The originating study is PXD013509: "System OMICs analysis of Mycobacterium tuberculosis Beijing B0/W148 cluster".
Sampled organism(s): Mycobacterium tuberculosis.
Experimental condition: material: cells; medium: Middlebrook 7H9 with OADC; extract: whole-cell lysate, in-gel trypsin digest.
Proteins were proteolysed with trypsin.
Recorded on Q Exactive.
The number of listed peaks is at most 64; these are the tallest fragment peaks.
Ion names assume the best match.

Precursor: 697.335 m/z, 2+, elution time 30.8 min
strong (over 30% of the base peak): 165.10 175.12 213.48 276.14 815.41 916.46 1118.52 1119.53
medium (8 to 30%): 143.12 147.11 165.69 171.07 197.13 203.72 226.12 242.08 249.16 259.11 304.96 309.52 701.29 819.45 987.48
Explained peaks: y1 +R (175.12), y7 (815.41), y8 +T (916.46), y9 +A (987.48), y10 +M (1118.52), b2 +FQ (276.14), b2-NH3 (259.11), y10 iso1 (1119.53)
Plausible peptides:
* FQMATGQLNNNR: high
Molecular formula: C57H92N20O19S; Matched intensity: 47%; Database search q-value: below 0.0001; Protein match: Large ribosomal subunit protein uL29 (rpmC, P9WHA7); Position in protein: 34-45; Precursor neutral mass: 1392.655 Da